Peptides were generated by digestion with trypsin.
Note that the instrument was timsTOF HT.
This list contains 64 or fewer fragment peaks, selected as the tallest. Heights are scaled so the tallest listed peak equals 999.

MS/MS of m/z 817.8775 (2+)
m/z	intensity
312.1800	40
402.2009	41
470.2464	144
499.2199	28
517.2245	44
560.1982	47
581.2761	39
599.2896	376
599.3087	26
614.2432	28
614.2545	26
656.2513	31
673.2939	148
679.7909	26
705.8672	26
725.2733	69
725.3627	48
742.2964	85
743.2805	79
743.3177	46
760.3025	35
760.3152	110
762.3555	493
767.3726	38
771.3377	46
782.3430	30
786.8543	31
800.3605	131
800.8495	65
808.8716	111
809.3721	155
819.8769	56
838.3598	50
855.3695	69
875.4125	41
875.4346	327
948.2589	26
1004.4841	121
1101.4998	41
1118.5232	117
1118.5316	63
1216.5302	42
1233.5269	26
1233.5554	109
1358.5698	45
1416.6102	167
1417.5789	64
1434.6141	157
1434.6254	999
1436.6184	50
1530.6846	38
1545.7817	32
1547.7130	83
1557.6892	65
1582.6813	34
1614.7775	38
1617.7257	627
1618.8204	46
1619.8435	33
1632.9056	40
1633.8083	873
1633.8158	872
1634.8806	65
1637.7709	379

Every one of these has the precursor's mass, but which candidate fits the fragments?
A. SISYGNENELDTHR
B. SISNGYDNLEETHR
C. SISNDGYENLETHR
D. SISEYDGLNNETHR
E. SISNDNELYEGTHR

E
The counts of b and y ions that match are 3 for A, 5 for B, 7 for C, 3 for D and 13 for E.

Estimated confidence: 99%
Peak labels:
| m/z | ion |
|---|---|
| 312.1800 | y2 |
| 470.2464 | y4 |
| 599.2896 | y5 |
| 762.3555 | y6 |
| 875.4346 | y7 |
| 1004.4841 | y8 |
| 1118.5232 | y9 |
| 1233.5554 | y10 |
| 1434.6254 | y12 |
| 1547.7130 | y13 |
| 402.2009 | b4 |
| 517.2245 | b5 |
| 760.3152 | b7 |
| 581.2761 | y5-H2O |
| 1101.4998 | y9-NH3 |
| 1216.5302 | y10-NH3 |
| 1416.6102 | y12-H2O |
| 1417.5789 | y12-NH3 |
| 1530.6846 | y13-NH3 |
| 499.2199 | b5-H2O |
| 614.2432 | b6-NH3 |
| 742.2964 | b7-H2O |
| 743.2805 | b7-NH3 |
| 808.8716 | precursor-H2O++ |
| 809.3721 | precursor-NH3++ |